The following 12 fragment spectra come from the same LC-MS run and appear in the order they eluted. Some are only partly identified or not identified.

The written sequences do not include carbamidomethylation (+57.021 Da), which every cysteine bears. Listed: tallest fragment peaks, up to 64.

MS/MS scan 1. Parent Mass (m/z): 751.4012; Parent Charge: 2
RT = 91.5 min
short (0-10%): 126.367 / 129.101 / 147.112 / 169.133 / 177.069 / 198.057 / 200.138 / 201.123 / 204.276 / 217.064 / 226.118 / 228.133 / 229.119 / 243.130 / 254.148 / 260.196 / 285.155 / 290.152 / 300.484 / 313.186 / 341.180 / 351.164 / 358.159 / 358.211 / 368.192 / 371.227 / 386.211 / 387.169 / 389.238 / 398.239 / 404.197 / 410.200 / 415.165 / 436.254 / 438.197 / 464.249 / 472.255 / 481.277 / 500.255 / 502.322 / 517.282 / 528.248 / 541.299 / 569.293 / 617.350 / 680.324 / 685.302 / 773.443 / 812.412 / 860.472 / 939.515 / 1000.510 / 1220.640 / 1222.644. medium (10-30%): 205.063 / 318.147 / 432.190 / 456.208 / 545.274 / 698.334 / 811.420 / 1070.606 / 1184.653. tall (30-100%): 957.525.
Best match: M[Oxidation]GLNLPSGVDIEIK
Reliability: 0.99
Matched intensity: 77%
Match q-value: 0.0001
Residues the ladder does not order: M1-G2, G8-V9
Assigned peaks: {"147.112": "y1", "260.196": "y2", "389.238": "y3", "502.322": "y4", "617.350": "y5", "773.443": "y7", "860.472": "y8", "957.525": "y9", "1070.606": "y10", "1184.653": "y11", "205.063": "b2", "318.147": "b3", "432.190": "b4", "545.274": "b5", "129.101": "y1-H2O", "371.227": "y3-H2O", "939.515": "y9-H2O", "254.148": "b3-CH4SO", "368.192": "b4-CH4SO", "415.165": "b4-NH3", "481.277": "b5-CH4SO", "528.248": "b5-NH3", "177.069": "a2", "290.152": "a3", "404.197": "a4", "517.282": "a5", "200.138": "int LN-CO", "201.123": "int DI-CO", "228.133": "int LN", "229.119": "int DI", "285.155": "int GLN", "341.180": "int PSGV", "358.159": "int DIE", "398.239": "int GLNL", "456.208": "int PSGVD", "569.293": "int PSGVDI"}

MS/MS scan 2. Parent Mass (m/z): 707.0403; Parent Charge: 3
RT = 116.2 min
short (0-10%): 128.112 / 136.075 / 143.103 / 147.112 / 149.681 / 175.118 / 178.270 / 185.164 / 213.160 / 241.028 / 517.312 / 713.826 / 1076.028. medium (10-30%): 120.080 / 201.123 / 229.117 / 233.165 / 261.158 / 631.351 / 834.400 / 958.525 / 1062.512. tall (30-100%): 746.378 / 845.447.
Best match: EVVSQFGSLDVLVN[Deamidated]NAGITR
Reliability: 0.90
Matched intensity: 79%
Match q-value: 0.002
Residues the ladder does not order: E1-V2, V3-S8, L9-D10, A16-T19
Assigned peaks: {"175.118": "y1", "517.312": "y5", "631.351": "y6", "746.378": "y7", "845.447": "y8", "958.525": "y9", "229.117": "b2", "834.400": "b8", "1062.512": "b10", "201.123": "a2", "185.164": "int VL-CO", "213.160": "int VL", "120.080": "imm F"}

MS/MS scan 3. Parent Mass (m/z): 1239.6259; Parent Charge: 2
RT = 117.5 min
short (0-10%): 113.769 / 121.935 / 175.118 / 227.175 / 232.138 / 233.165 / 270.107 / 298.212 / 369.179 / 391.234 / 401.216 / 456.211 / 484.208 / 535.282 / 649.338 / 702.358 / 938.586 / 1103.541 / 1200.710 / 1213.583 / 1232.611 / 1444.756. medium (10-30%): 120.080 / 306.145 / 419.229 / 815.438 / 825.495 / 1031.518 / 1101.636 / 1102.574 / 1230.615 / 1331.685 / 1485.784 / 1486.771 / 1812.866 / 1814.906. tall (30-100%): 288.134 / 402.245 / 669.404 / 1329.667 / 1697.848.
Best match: ALLEGEYEEEDVYIGVPAVINR
Reliability: 0.90
Matched intensity: 26%
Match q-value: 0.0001
Residues the ladder does not order: A1-L3, E4-D11, G15-V16, P17-V19, I20-N21
Assigned peaks: {"175.118": "y1", "402.245": "y3", "669.404": "y6", "825.495": "y8", "938.586": "y9", "1101.636": "y10", "1200.710": "y11", "298.212": "b3", "1230.615": "precursor-H2O(2+)"}

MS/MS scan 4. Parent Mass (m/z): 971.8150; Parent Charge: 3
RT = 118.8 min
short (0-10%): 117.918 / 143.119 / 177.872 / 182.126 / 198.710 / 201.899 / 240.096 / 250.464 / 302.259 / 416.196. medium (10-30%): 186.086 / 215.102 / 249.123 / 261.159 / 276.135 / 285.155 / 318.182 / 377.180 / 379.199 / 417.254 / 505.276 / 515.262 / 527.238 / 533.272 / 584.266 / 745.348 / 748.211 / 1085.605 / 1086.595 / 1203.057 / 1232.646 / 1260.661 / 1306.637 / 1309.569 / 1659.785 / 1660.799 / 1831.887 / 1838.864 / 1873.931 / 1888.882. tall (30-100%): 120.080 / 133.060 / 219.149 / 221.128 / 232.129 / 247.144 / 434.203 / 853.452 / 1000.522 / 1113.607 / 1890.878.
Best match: TFQGVTEDSTNEIFLRPETAQGIFVN
Reliability: 0.90
Matched intensity: 40%
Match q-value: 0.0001
Residues the ladder does not order: T1-F2, T6-I23
Assigned peaks: {"133.060": "y1", "232.129": "y2", "379.199": "y3", "249.123": "b2", "377.180": "b3", "434.203": "b4", "533.272": "b5", "215.102": "y2-NH3", "416.196": "b4-H2O", "515.262": "b5-H2O", "745.348": "b7-H2O", "1203.057": "b22-NH3(2+)", "221.128": "a2", "505.276": "a5", "285.155": "int QGV", "318.182": "int GIF", "584.266": "int PETAQG", "120.080": "imm F"}

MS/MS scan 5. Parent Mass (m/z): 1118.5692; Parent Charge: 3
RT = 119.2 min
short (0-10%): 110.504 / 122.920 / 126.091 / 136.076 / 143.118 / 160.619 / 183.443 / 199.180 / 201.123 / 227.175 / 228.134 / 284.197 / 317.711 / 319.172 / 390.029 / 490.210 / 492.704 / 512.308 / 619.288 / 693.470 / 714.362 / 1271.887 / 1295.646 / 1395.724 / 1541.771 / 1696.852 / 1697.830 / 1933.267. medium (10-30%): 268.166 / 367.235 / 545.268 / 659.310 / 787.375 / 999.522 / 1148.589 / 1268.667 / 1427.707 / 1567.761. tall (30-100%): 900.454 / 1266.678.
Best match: IIGIDLGTTNSCVTVLEGDEPK[Acetyl]VIQNPEGSR
Reliability: 0.40
Lower-ranked matches: another sequence or form (prob. 0.60)
Assigned peaks: {"319.172": "y3", "545.268": "y5", "659.310": "y6", "787.375": "y7", "900.454": "y8", "999.522": "y9", "1266.678": "y11", "1395.724": "y12", "1567.761": "y14", "227.175": "b2", "284.197": "b3", "512.308": "b5", "199.180": "a2", "201.123": "int VT", "268.166": "int PK[Acetyl]", "367.235": "int PK[Acetyl]V", "126.091": "imm K(ac)-NH3", "143.118": "imm K(ac)"}

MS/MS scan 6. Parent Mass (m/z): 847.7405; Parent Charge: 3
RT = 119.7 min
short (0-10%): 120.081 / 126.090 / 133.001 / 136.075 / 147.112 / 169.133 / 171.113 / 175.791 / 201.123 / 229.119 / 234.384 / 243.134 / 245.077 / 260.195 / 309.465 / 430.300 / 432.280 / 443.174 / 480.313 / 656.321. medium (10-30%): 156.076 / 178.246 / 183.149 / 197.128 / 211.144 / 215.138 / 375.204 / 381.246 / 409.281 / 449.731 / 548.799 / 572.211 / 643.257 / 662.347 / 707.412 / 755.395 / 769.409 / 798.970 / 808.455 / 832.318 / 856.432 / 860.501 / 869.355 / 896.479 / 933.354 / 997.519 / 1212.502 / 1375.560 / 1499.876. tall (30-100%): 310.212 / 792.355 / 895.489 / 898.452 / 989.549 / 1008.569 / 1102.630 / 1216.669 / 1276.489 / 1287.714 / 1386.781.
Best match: IQEVEGLEVVAVNDLTDDDM[Oxidation]LAH
Reliability: 0.90
Matched intensity: 12%
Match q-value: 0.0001
Residues the ladder does not order: I1-G6, V10-L15, D17-A22
Assigned peaks: {"156.076": "y1", "832.318": "y7", "933.354": "y8", "656.321": "b6", "769.409": "b7", "898.452": "b8", "997.519": "b9"}

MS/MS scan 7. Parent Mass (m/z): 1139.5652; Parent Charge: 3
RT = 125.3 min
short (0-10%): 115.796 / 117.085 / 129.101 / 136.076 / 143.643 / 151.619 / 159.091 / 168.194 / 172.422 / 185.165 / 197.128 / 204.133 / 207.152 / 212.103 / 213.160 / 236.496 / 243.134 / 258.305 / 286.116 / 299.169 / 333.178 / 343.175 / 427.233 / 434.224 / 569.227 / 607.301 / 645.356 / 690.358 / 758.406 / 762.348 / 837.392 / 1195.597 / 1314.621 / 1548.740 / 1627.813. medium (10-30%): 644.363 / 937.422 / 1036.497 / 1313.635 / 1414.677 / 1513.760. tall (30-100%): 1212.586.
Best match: FGSGW[Dioxidation]AWLVVNNGQLEIVTTPNQDNPLTEGK
Reliability: 0.15
Lower-ranked matches: FGSGWAW[Dioxidation]LVVNNGQLEIVTTPNQDNPLTEGK (prob. 0.15); FGSGW[Dioxidation]AWLVVNNGQLEIVTTPNQDNPITEGK (prob. 0.05); another sequence or form (prob. 0.65)
Assigned peaks (top candidate): {"204.133": "y2", "333.178": "y3", "434.224": "y4", "644.363": "y6", "758.406": "y7", "1212.586": "y11", "1313.635": "y12", "1414.677": "y13", "1513.760": "y14", "937.422": "b8", "1036.497": "b9", "1548.740": "b14", "129.101": "y1-H2O", "185.165": "int LV-CO", "212.103": "int PN", "213.160": "int LV", "243.134": "int LE", "286.116": "int NNG", "427.233": "int VVNN", "159.091": "imm W"}

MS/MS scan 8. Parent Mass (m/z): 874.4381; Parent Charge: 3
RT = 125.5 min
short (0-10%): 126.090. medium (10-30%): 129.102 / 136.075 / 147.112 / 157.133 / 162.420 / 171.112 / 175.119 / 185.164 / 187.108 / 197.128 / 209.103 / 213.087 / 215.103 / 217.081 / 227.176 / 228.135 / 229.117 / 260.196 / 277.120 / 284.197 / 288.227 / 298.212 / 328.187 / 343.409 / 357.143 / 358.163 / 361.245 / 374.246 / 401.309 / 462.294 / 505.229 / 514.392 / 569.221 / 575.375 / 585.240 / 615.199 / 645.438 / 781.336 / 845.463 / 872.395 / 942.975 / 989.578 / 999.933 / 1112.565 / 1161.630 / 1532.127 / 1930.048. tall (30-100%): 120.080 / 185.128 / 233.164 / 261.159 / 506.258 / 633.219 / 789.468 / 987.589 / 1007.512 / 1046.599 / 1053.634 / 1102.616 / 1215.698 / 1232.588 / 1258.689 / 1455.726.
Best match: FLILDEPTN[Deamidated]GM[Oxidation]DPDGSIDVLTTIK
Reliability: 0.85
Lower-ranked matches: another sequence or form (prob. 0.15)
Matched intensity: 40%
Residues the ladder does not order: F1-L2, L4-D12, S16-I17, D18-V19
Assigned peaks: {"147.112": "y1", "260.196": "y2", "361.245": "y3", "462.294": "y4", "575.375": "y5", "789.468": "y7", "989.578": "y9", "1046.599": "y10", "1161.630": "y11", "1258.689": "y12", "261.159": "b2", "374.246": "b3", "129.102": "y1-H2O", "233.164": "a2", "328.187": "int IDV", "357.143": "int PDGS", "358.163": "int LDE", "633.219": "int PTN[Deamidated]GM[Oxidation]D", "120.080": "imm F"}

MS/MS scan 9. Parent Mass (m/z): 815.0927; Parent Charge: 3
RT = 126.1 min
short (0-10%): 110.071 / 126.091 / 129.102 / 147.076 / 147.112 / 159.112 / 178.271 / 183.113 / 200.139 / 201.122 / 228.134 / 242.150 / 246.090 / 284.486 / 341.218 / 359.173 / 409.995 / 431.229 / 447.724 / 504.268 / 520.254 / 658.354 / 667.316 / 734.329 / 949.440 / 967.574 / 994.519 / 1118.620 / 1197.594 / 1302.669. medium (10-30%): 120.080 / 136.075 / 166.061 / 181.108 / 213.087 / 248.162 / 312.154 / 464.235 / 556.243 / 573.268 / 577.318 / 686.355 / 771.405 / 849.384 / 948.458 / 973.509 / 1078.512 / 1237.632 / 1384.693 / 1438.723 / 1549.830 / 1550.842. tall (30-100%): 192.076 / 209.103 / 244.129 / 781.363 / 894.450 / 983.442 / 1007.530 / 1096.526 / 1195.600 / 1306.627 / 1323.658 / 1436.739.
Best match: AHPDVFNILLQVLD[Dehydrated]DGHLTDTK
Reliability: 0.45
Lower-ranked matches: AHPDVFNILLQVLDD[Dehydrated]GHLTDTK (prob. 0.45)
Localization is not certain.
Assigned peaks (top candidate): {"147.112": "y1", "248.162": "y2", "464.235": "y4", "577.318": "y5", "771.405": "y7", "983.442": "y9", "1096.526": "y10", "1195.600": "y11", "1323.658": "y12", "1436.739": "y13", "1549.830": "y14", "209.103": "b2", "520.254": "b5", "667.316": "b6", "781.363": "b7", "894.450": "b8", "447.724": "b8(2+)", "1007.530": "b9", "504.268": "b9(2+)", "129.102": "y1-H2O", "1078.512": "y10-H2O", "1306.627": "y12-NH3", "181.108": "a2", "200.139": "int NI-CO", "213.087": "int PD", "228.134": "int NI", "242.150": "int LQ", "312.154": "int PDV", "341.218": "int NIL", "573.268": "int PDVFN", "686.355": "int PDVFNI", "110.071": "imm H", "120.080": "imm F", "1550.842": "y14 isotope"}

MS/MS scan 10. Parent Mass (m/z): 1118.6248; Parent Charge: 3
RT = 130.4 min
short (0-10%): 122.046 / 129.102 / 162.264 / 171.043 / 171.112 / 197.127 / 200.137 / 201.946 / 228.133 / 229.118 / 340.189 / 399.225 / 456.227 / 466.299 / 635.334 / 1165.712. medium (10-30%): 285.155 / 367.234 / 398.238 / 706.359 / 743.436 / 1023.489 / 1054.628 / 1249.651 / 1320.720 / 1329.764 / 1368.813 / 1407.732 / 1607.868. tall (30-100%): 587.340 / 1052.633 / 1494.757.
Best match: GIDIIIAGAGGAAHLPGMVASLTTLPVIGVPIETK via the M+1 peak
Reliability: 0.60
Lower-ranked matches: another sequence or form (prob. 0.40)
Assigned peaks: {"587.340": "y5", "743.436": "y7", "1052.633": "y10", "1165.712": "y11", "171.112": "b2", "399.225": "b4", "129.102": "y1-H2O", "1320.720": "y28-NH3(2+)", "197.127": "int PV", "229.118": "int ID", "340.189": "int PIE", "367.234": "int PVIG", "456.227": "int PGMVA", "466.299": "int PVIGV"}

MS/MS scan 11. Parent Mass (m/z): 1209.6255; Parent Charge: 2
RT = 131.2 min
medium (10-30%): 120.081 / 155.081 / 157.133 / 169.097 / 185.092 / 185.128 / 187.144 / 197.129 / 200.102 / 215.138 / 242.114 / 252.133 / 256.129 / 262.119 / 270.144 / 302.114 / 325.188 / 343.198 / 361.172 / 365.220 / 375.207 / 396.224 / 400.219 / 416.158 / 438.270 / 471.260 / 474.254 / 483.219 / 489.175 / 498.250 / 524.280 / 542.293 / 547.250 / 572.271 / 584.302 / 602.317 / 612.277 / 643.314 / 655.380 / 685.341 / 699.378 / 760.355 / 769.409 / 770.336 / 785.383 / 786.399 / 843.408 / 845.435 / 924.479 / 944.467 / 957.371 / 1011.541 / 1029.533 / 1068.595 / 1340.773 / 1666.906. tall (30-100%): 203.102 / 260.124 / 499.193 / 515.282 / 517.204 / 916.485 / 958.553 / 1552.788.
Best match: ALAQSAINFIGMGVSGGEIGALTGPS
Reliability: 0.90
Matched intensity: 36%
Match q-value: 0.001
Residues the ladder does not order: A1-L2, A3-S5, I10-I19, G20-A21, P25-S26
Assigned peaks: {"203.102": "y2", "260.124": "y3", "361.172": "y4", "474.254": "y5", "602.317": "y7", "185.128": "b2", "471.260": "b5", "542.293": "b6", "655.380": "b7", "769.409": "b8", "916.485": "b9", "185.092": "y2-H2O", "242.114": "y3-H2O", "584.302": "y7-H2O", "524.280": "b6-H2O", "1068.595": "b11-H2O", "157.133": "a2", "256.129": "int TGP", "343.198": "int GALT", "400.219": "int LAQS", "120.081": "imm F"}

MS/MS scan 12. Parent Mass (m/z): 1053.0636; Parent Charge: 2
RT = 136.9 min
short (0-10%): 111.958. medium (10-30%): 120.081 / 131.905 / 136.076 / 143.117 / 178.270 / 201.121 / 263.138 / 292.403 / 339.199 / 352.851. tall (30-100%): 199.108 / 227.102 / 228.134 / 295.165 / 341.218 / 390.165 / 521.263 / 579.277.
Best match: LNIIVESVEINNFVPEYL
Reliability: 0.60
Lower-ranked matches: another sequence or form (prob. 0.40)
Assigned peaks: {"295.165": "y2", "521.263": "y4", "228.134": "b2", "341.218": "b3", "390.165": "int PEY", "120.081": "imm F", "136.076": "imm Y"}

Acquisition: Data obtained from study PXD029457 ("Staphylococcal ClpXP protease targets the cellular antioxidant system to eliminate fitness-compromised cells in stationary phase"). Origin (species): Staphylococcus aureus. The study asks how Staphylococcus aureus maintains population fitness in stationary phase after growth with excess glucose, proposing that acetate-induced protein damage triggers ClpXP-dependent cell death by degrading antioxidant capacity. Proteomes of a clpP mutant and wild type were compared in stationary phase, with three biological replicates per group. Cleavage enzyme: trypsin. MS used: Orbitrap Fusion Lumos.